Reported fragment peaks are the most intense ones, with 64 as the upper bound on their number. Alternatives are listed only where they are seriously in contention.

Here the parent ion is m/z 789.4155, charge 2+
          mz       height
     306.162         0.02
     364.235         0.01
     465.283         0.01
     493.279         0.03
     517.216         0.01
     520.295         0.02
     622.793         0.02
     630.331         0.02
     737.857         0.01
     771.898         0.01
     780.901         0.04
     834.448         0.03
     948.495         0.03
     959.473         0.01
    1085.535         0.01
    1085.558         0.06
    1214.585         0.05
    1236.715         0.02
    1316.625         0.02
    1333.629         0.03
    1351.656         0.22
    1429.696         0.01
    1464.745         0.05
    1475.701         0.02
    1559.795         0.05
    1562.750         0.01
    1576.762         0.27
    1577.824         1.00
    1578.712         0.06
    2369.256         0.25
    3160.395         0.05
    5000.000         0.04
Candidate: LLHEHNAQVTLM[+15.9949]R [confident]
Calculated mass: 1576.8144 Da; Precursor mass error: +1.3 ppm; Cleavages seen: 6 of 12; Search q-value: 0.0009; Neutral mass: 1576.816 Da; Order not shown by the fragments: A7-R13
Assigned peaks: {"364.235": "b3", "465.283": "a4", "493.279": "b4", "630.331": "b5", "780.901": "prec-NH3++", "834.448": "y7", "948.495": "y8", "1085.558": "y9", "1214.585": "y10", "1333.629": "y11-H2O", "1351.656": "y11", "1464.745": "y12", "1577.824": "prec"}

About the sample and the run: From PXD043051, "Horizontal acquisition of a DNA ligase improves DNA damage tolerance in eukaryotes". organism=Adineta vaga. Experimental condition: material: whole animal soluble protein extract. Enzyme: trypsin. Spectra were acquired on timsTOF Pro.